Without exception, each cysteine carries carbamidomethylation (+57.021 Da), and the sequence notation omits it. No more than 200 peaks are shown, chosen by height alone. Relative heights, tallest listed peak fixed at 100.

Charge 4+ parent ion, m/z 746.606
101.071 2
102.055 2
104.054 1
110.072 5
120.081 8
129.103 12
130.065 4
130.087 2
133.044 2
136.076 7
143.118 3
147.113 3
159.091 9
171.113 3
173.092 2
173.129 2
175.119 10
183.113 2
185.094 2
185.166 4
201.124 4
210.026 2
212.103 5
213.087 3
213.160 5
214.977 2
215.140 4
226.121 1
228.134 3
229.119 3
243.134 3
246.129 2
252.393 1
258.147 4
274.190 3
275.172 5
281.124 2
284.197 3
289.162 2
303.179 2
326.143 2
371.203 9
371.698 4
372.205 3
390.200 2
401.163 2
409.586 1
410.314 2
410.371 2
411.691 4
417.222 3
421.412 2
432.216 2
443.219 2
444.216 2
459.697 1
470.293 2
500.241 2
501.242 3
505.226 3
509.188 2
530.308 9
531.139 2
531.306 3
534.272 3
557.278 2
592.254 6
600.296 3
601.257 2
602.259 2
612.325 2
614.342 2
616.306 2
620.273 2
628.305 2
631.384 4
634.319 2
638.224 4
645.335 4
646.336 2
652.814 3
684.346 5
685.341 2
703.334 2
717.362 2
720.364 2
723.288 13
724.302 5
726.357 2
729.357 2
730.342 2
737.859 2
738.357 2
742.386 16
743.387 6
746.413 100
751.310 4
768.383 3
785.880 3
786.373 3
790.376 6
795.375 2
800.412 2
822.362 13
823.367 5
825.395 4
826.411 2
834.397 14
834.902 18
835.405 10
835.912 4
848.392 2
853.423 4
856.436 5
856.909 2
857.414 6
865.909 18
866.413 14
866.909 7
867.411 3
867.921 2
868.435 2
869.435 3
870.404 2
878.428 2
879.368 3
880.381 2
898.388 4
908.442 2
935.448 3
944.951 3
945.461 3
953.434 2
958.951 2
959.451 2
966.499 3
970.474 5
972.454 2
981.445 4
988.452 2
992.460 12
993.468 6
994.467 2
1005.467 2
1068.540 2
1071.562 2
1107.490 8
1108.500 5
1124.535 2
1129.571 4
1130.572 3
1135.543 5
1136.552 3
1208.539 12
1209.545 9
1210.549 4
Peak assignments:
* 175.119 = y1+ +R
* 289.162 = y2+ +N
* 417.222 = y3+ +Q
* 530.308 = y4+ +I
* 645.335 = y5+ +D
* 742.386 = y6+ +P
* 371.698 = y6++
* 856.436 = y7+ +N
* 970.474 = y8+ +N
* 534.272 = y9++ +P
* 371.203 = b3+ +RVD
* 853.423 = b8+
* 966.499 = b9+ +I
* 1129.571 = b10+ +Y
* 684.346 = b12++ +HT
* 865.909 = b15++ +TFD
* 958.951 = b16++ +W
* 628.305 = y5-NH3+
* 953.434 = y8-NH3+
* 120.081 = b2-NH3++
* 226.121 = b4-NH3++
* 726.357 = b13-NH3++
* 856.909 = b15-H2O++
* 857.414 = b15-NH3++
* 101.071 = Q immonium
* 110.072 = H immonium
* 136.076 = Y immonium
* 159.091 = W immonium
* 372.205 = b3+ M+1
* 646.336 = y5+ M+1
* 743.387 = y6+ M+1
* 866.413 = b15++ M+1
* 866.909 = b15++ M+2
* 867.411 = b15++ M+3
* 959.451 = b16++ M+1
* 1130.572 = b10+ M+1
Assignment: RVDPVNGDIYHTTFDWPNNPDIQNR, 0.99
Chemical formula: C131H191N39O42 | Theoretical neutral mass: 2982.4009 Da | Share of listed intensity explained: 27% | Protein match: Adenylate kinase (DPMN_010541, A0A9D4S119) | Position in protein: 150-174 | Precursor neutral mass: 2982.395 Da | Residues whose order the peaks leave open: R1-D3, P4-D8, H11-T12, T13-D15

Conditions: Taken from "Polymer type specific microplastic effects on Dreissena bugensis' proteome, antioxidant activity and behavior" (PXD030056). Sample species: Dreissena rostriformis bugensis. The proteins were cleaved with trypsin. Instrument: Q Exactive HF-X.